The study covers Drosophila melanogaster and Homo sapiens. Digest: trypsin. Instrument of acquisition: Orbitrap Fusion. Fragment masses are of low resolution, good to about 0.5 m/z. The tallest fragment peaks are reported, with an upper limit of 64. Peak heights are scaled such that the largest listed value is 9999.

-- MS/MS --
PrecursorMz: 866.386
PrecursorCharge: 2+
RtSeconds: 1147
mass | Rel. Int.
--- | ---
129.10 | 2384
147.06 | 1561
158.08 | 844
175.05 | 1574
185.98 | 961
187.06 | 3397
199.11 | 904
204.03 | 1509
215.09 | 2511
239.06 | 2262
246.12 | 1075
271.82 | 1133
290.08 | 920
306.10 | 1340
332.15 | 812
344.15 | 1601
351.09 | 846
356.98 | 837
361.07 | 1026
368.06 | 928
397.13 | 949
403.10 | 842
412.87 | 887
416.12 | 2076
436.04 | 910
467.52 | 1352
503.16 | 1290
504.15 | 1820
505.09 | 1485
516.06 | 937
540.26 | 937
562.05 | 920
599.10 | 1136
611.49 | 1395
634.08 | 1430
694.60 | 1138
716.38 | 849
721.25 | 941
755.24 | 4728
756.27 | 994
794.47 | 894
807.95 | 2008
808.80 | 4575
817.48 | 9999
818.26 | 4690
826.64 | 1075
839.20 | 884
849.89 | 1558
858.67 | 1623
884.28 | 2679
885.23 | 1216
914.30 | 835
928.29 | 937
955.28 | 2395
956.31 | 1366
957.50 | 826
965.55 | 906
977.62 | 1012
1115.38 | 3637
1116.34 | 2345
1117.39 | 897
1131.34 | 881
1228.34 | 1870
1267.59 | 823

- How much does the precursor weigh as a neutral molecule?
  1730.757 Da, the result of (m/z minus 1.00728) times 2.

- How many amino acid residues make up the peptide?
  The peptide is 15 residues long.

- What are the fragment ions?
  y1 +R 175.05, y4 +TYT 540.26, y7 +GSA 755.24, y8 +E 884.28, y9 +A 955.28, y10 +C(cam) 1115.38, y11 +L 1228.34, b2 +TL 215.09, b3 +E 344.15, b4 +C(cam) 504.15, a2 187.06, y7 iso1 756.27, y8 iso1 885.23, y9 iso1 956.31, y10 iso1 1116.34

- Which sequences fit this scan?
  TLEC(cam)LC(cam)AEGSATYTR
Match confidence: 99%